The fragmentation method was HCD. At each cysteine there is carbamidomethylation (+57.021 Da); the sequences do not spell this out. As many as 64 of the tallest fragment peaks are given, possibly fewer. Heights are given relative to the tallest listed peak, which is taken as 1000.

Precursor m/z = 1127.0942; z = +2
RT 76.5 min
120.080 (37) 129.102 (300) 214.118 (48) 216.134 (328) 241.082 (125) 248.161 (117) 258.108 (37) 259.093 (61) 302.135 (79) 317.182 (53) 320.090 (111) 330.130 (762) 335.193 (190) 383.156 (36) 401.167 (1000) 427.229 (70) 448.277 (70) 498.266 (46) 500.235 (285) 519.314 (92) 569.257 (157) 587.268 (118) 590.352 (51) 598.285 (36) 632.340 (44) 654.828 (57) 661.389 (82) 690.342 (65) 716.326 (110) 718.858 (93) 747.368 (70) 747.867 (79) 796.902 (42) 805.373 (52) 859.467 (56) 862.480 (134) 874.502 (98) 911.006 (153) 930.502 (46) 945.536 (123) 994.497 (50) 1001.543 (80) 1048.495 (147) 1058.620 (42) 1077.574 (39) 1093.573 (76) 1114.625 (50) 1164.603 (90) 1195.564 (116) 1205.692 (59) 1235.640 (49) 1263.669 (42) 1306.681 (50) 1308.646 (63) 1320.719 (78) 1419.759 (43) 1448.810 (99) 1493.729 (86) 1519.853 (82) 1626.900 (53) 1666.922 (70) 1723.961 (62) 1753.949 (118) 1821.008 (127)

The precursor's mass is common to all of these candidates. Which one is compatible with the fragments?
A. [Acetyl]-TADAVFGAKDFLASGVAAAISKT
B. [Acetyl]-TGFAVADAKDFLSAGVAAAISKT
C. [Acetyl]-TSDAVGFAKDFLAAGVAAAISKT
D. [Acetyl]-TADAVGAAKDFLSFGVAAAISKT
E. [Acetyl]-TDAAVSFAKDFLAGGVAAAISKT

E; [Acetyl]-TDAAVSFAKDFLAGGVAAAISKT.

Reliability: 99%
Assignments:
248.161: y2
335.193: y3
448.277: y4
519.314: y5
590.352: y6
661.389: y7
874.502: y10
945.536: y11
1058.620: y12
1205.692: y13
1320.719: y14
1448.810: y15
1519.853: y16
1666.922: y17
1753.949: y18
259.093: b2
330.130: b3
401.167: b4
500.235: b5
587.268: b6
805.373: b8
1048.495: b10
1195.564: b11
598.285: b11++
1308.646: b12
654.828: b12++
690.342: b13++
718.858: b14++
1493.729: b15
747.368: b15++
796.902: b16++
317.182: y3-H2O
241.082: b2-H2O
383.156: b4-H2O
569.257: b6-H2O
716.326: b7-H2O
302.135: a3
214.118: GGV internal
216.134: SK internal
258.108: DAA internal
120.080: F immonium
747.867: b15++ isotope